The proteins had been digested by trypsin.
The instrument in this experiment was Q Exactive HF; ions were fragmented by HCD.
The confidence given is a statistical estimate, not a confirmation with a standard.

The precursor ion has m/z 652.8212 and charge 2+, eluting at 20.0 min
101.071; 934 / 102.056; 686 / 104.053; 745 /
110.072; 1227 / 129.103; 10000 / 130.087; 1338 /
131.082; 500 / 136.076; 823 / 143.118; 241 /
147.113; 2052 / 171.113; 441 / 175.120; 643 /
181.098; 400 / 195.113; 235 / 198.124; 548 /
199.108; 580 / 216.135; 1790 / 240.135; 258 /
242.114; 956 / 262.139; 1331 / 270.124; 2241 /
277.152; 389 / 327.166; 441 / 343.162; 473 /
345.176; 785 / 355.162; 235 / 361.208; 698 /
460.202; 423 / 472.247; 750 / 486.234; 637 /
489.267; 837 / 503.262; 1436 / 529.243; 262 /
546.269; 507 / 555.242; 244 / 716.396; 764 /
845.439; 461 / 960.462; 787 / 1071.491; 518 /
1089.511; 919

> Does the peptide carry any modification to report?
No, there is none to report.

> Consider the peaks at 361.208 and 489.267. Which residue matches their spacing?
Gap 128.059: glutamine (Q), residue mass 128.059.

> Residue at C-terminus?
K = lysine.

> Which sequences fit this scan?
SKEDEGGIQVDK
Probability correct: 99%

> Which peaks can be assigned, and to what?
y1 +K at 147.113 | y2 +D at 262.139 | y3 +V at 361.208 | y4 +Q at 489.267 | y7 +GGI at 716.396 | y8 +E at 845.439 | y9 +D at 960.462 | y10 +E at 1089.511 | b2 +SK at 216.135 | b3 +E at 345.176 | b4 +D at 460.202 | y1-18 at 129.103 | y1-17 at 130.087 | y10-18 at 1071.491 | b2-18 at 198.124 | b2-17 at 199.108 | b3-18 at 327.166 | internal QVD at 343.162 | Imm-Q at 101.071 | Imm-E at 102.056

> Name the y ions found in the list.
y1, y2, y3, y4, y7, y8, y9 and y10.

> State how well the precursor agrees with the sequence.
Calculation gives m/z 652.8201, hence an error of +1.7 ppm.

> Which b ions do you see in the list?
b2, b3 and b4.

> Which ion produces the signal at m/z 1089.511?
The signal at m/z 1089.511 corresponds to y10, namely the last 10 residues (EDEGGIQVDK), charge 1+.